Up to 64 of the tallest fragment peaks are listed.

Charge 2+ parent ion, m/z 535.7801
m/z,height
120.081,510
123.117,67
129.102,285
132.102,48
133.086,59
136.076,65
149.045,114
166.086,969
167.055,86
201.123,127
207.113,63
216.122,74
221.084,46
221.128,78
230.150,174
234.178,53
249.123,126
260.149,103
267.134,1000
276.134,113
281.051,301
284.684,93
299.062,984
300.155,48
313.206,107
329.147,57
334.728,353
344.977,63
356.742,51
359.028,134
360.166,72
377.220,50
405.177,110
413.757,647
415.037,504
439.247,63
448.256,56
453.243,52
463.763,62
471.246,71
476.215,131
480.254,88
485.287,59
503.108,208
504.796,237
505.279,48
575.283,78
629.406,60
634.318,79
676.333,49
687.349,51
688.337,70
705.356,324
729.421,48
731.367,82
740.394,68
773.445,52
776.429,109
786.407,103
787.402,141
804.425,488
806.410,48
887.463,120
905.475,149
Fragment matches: y1+ +F (166.086), y2+ +T (267.134), b2+ +TK (230.150), b3+ +F (377.220), b4+ +Q (505.279), b5+ +E (634.318), b6+ +A (705.356), b7+ +V (804.425), b8+ +T (905.475), b8++ (453.243), y2-H2O+ (249.123), y6-H2O+ (676.333), b6-H2O+ (687.349), b6-NH3+ (688.337), b7-NH3+ (787.402), b8-H2O+ (887.463), a7+ (776.429), int(VT) (201.123), int(FQ) (276.134), int(EAV) (300.155), int(QEA) (329.147), int(FQE) (405.177), int(FQEA) (476.215), immonium F (120.081)
Leading candidate: TKFQEAVTF (very high)
Calculated monoisotopic mass: 1069.5444 Da; Mass error: +1.2 ppm; Matched intensity: 47%; Backbone bonds with an ion: 7 of 8; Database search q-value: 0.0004; Measured neutral mass: 1069.546 Da

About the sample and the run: Sample organism: Homo sapiens. Sample details: extract: HLA-I bound peptides (immunoprecipitation). The samples were not digested with a protease. Note that the data were acquired on Orbitrap Fusion Lumos with HCD fragmentation.